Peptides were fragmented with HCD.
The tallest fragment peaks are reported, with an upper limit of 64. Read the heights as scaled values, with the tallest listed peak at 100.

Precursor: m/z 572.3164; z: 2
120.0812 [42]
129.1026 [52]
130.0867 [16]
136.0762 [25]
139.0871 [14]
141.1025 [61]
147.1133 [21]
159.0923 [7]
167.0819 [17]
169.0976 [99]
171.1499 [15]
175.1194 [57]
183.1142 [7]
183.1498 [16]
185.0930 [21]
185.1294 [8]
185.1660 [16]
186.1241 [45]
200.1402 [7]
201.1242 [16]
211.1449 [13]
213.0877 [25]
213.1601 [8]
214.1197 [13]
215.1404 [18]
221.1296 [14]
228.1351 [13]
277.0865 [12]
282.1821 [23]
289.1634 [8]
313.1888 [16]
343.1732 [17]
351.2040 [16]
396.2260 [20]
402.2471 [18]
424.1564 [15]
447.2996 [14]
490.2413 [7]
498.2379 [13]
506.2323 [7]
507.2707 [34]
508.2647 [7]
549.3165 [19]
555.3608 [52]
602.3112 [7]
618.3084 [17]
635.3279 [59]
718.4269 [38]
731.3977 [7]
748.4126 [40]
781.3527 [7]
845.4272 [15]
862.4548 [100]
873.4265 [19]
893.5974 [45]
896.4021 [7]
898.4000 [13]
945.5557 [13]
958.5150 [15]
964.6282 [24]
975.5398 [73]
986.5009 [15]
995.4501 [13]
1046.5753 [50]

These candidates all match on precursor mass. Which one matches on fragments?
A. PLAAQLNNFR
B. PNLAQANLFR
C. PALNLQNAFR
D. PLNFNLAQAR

PALNLQNAFR, option C. Match counts for b and y ions: 5 for A, 5 for B, 10 for C and 3 for D.

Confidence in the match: 99%
Fragment annotation:
120.0812,immonium F
141.1025,a2
169.0976,b2
175.1194,y1
185.1294,int AL
200.1402,int LN-28
228.1351,int LN
282.1821,b3
396.2260,b4
490.2413,y4-17
507.2707,y4
635.3279,y5
748.4126,y6
845.4272,y7-17
862.4548,y7
958.5150,y8-17
975.5398,y8
1046.5753,y9